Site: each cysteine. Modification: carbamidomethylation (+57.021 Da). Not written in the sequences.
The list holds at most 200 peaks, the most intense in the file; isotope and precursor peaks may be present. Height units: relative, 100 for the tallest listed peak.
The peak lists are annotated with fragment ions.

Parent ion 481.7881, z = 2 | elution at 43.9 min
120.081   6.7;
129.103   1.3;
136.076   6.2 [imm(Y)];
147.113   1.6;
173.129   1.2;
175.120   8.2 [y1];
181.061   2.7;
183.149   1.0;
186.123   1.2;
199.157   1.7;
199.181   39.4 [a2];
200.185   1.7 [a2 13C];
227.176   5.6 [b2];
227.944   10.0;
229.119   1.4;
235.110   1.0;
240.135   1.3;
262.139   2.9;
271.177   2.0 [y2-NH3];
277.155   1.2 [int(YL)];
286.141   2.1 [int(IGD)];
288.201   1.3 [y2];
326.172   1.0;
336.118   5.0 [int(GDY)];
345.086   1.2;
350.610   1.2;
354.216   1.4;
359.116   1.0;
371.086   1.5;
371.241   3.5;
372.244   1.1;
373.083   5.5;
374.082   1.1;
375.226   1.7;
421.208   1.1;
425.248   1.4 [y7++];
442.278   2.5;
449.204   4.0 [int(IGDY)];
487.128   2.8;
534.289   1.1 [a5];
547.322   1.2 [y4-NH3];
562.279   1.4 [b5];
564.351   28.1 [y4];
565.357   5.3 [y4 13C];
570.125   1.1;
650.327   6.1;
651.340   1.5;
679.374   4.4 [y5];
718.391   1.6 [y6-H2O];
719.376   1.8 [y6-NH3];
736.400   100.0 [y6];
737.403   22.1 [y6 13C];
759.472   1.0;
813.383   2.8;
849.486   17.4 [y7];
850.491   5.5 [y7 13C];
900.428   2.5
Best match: LIGDYLLR (confidence 0.99)
PTMs: none
Formula: C45H75N11O12
Theoretical neutral mass: 961.5597 Da
Error: +2.1 ppm
Taxon: Heterocephalus glaber

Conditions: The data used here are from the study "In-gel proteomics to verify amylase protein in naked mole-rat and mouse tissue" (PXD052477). The study's record names Mus musculus and Heterocephalus glaber. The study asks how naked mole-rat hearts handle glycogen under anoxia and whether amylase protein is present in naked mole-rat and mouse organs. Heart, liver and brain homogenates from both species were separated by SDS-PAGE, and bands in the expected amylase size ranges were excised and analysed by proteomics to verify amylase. Protease for the digest: trypsin. Recorded with HCD fragmentation (instrument: Orbitrap Exploris 480).